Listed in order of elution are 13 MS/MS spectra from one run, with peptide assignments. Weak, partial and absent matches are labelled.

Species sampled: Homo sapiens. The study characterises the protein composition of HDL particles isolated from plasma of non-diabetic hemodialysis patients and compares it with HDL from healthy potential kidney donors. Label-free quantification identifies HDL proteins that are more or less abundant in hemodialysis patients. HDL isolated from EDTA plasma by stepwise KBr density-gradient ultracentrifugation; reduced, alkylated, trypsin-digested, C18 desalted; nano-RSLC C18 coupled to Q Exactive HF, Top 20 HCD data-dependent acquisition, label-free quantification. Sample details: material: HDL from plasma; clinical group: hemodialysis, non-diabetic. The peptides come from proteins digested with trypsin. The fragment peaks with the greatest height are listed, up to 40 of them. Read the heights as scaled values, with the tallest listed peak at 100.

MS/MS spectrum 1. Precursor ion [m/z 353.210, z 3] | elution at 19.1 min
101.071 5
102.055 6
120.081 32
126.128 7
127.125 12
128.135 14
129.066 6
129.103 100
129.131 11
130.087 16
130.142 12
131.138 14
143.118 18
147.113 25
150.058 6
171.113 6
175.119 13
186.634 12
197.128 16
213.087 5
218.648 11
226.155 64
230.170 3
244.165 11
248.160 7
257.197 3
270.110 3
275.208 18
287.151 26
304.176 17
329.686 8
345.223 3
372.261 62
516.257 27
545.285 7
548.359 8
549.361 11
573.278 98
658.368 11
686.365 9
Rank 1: FRPDGLPKK 99%
Explained intensity: 75%; Cleavages seen: 6 of 8; Order not shown by the fragments: F1-R2, P3-D4
Fragment matches: y1-H2O = 129.103; b5 = 573.278; internal PK = 226.155; y3 = 372.261; imm F = 120.081; b4 = 516.257; b2-NH3 = 287.151; y1 = 147.113; internal GL-CO = 143.118; y2 = 275.208; b2 = 304.176; y1-NH3 = 130.087; y3++ = 186.634; a6 = 658.368; b6 = 686.365; a5 = 545.285; internal GL = 171.113; internal PD = 213.087; y2-H2O = 257.197; internal PDG = 270.110

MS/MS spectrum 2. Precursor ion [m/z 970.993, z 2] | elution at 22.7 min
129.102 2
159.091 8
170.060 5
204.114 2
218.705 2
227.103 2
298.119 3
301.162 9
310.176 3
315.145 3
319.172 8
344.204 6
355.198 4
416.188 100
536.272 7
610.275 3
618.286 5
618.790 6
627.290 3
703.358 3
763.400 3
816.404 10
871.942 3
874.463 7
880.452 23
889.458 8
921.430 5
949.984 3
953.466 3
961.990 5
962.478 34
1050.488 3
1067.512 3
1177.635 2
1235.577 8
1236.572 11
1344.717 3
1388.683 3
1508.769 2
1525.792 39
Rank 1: SGRDPNHFRPAGLPEKY 99%
Explained intensity: 74%; Cleavages seen: 8 of 16; Order not shown by the fragments: S1-R3, P5-N6, F8-R9, P10-L13, P14-E15
Fragment matches: b4 = 416.188; y13 = 1525.792; prec-NH3++ = 962.478; b16++ = 880.452; b15++ = 816.404; b3 = 301.162; y8 = 874.463; y4 = 536.272; prec-H2O++ = 961.990; internal PEK = 355.198; y13++ = 763.400; b9 = 1067.512; b13++ = 703.358; b16-NH3++ = 871.942; b9-NH3 = 1050.488; y2 = 310.176; b13-NH3 = 1388.683; b6 = 627.290; internal PE = 227.103; y10 = 1177.635; y13-NH3 = 1508.769

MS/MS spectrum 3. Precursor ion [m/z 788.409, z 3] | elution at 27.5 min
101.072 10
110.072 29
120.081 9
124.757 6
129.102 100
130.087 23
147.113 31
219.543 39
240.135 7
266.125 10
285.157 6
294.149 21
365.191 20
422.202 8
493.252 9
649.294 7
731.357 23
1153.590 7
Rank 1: not identified

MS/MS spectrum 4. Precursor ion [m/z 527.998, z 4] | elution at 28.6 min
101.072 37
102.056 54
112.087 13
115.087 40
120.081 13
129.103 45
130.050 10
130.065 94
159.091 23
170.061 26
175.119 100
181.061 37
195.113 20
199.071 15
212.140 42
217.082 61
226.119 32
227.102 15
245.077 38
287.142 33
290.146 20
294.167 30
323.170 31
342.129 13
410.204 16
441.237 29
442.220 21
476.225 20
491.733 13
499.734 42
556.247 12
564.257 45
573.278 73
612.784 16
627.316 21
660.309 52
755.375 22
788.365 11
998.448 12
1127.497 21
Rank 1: EAQKWNQPWLEFDMMR 60% or other 40%
Fragment matches: y1 = 175.119; a1 = 102.056; y8++ = 564.257; imm Q = 101.072; imm W = 159.091; y8 = 1127.497; y9++ = 612.784; imm R-NH3 = 112.087; b8++ = 491.733; imm F = 120.081; internal PWLEFD = 788.365

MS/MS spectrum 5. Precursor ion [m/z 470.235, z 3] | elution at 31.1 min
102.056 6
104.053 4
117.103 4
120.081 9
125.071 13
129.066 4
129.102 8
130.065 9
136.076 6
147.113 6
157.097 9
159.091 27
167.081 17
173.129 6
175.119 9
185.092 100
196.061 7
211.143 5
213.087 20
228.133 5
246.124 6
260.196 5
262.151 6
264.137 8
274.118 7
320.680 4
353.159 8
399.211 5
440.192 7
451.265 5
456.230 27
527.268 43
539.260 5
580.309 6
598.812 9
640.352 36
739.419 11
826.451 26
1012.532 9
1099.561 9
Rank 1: DPPSWSVLAGHSR 99%
Explained intensity: 72%; Cleavages seen: 11 of 12; Order not shown by the fragments: D1-P2
Fragment matches: a2 = 185.092; y5 = 527.268; y6 = 640.352; imm W = 159.091; y4 = 456.230; y8 = 826.451; b2 = 213.087; y7 = 739.419; y10 = 1099.561; y1 = 175.119; y9 = 1012.532; y11++ = 598.812; internal AGHS = 353.159; y5++ = 264.137; internal SW = 274.118; internal SW-CO = 246.124; y2 = 262.151; y3 = 399.211; internal AG = 129.066; y6++ = 320.680

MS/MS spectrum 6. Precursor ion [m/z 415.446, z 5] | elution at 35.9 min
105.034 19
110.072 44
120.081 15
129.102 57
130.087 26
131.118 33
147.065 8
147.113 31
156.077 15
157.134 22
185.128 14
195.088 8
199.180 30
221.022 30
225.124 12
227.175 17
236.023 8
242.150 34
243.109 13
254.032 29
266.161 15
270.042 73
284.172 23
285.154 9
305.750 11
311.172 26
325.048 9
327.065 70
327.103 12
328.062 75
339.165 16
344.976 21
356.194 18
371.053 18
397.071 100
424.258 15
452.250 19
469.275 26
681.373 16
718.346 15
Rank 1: ILANGLLQLGHGLKDFVHK 60% or other 40%
Fragment matches: y1-H2O = 129.102; imm H = 110.072; y1 = 147.113; a2 = 199.180; b5 = 469.275; y1-NH3 = 130.087; y2 = 284.172; b5-NH3 = 452.250; internal LANG = 356.194; b2 = 227.175; y12-NH3++ = 681.373; y2-H2O = 266.161; imm F = 120.081; internal ANG = 243.109; internal NGL = 285.154

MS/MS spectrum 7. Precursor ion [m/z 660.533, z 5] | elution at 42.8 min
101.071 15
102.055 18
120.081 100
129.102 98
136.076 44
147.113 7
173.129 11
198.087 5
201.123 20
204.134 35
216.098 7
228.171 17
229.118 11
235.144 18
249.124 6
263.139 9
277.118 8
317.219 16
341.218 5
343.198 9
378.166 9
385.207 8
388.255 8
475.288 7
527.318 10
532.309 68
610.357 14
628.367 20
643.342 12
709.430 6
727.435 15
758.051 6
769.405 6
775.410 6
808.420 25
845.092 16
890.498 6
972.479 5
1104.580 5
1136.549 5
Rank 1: no reliable match

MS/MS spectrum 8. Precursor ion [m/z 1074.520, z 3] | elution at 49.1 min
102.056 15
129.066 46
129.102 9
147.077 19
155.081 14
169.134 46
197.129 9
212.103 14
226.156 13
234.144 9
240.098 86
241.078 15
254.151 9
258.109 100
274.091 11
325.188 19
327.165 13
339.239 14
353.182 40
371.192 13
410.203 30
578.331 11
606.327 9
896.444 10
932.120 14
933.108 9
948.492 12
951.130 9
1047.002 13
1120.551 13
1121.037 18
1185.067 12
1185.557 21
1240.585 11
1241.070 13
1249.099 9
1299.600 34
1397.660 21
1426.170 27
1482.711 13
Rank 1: EQLGPVTQEFWDNLEKETEGLRQEMSK 90%
Explained intensity: 71%; Cleavages seen: 11 of 26; Order not shown by the fragments: E1-Q2, P5-V6, W11-D12, N13-E19, G20-M25, S26-K27
Fragment matches: b2 = 258.109; b2-H2O = 240.098; internal PV-CO = 169.134; b3-H2O = 353.182; y21++ = 1299.600; b4-H2O = 410.203; y24++ = 1426.170; y23++ = 1397.660; a1 = 102.056; b2-NH3 = 241.078; internal GP = 155.081; b3 = 371.192; y25++ = 1482.711; y18++ = 1120.551; y17++ = 1047.002; y19++ = 1185.067; y8 = 948.492; y20-NH3++ = 1240.585; y15++ = 896.444; y20++ = 1249.099; b6-H2O = 606.327; internal PV = 197.129; internal GPV = 254.151; y1-H2O = 129.102; y2 = 234.144

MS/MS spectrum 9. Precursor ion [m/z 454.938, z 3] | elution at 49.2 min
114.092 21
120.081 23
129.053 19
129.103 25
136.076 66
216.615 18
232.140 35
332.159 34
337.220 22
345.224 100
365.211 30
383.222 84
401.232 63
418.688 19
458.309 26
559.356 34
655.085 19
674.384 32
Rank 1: YSVILLDTLLGR 90%
Explained intensity: 49%; Cleavages seen: 5 of 11; Order not shown by the fragments: Y1-L6, G11-R12
Fragment matches: y3 = 345.224; imm Y = 136.076; y2 = 232.140; b3-H2O = 332.159; y5 = 559.356; y6 = 674.384; y4 = 458.309

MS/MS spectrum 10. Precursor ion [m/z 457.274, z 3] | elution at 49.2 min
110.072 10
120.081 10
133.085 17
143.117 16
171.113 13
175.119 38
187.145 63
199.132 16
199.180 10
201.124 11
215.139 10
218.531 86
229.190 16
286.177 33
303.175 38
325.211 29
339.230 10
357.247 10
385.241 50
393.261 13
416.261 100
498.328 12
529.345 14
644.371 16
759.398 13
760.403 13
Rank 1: TIAVLLDDILQR 99%
Explained intensity: 64%; Cleavages seen: 10 of 11; Order not shown by the fragments: T1-I2
Fragment matches: y3 = 416.261; a2 = 187.145; b4 = 385.241; y2 = 303.175; y1 = 175.119; b3 = 286.177; y5 = 644.371; internal AV-CO = 143.117; y4 = 529.345; internal AV = 171.113; y6 = 759.398; b5 = 498.328; a4 = 357.247; b2 = 215.139

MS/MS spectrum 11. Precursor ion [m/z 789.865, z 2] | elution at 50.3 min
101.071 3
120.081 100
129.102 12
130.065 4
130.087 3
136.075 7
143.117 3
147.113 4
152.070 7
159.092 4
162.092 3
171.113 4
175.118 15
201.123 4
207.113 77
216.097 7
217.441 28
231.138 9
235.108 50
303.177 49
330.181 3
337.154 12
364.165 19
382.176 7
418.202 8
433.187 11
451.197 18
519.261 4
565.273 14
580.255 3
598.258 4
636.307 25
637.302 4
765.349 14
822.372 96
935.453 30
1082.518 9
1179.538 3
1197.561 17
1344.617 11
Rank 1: unassigned

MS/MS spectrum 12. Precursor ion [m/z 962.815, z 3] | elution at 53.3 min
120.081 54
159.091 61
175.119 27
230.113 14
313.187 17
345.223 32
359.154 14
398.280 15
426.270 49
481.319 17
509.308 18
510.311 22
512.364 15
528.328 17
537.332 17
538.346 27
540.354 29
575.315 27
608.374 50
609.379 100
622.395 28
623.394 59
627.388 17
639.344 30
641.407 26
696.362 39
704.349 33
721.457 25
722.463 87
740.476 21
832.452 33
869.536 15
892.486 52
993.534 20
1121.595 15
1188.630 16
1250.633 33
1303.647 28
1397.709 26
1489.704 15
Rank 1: none found

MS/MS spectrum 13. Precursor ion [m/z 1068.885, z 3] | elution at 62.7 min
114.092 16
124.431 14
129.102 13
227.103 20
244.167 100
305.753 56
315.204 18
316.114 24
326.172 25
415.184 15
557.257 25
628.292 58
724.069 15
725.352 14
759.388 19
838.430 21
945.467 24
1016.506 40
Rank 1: ADEVAAAPEQIAADIPEVVVSLAWDESLAPK 90%
Explained intensity: 77%; Cleavages seen: 10 of 30; Order not shown by the fragments: A1-E3, E9-L22, D25-L28, P30-K31
Fragment matches: y2 = 244.167; b7 = 628.292; y9 = 1016.506; b6 = 557.257; internal DIP = 326.172; b3 = 316.114; y8 = 945.467; internal PE = 227.103; y7 = 759.388; y3 = 315.204; b4 = 415.184; b8 = 725.352; y1-H2O = 129.102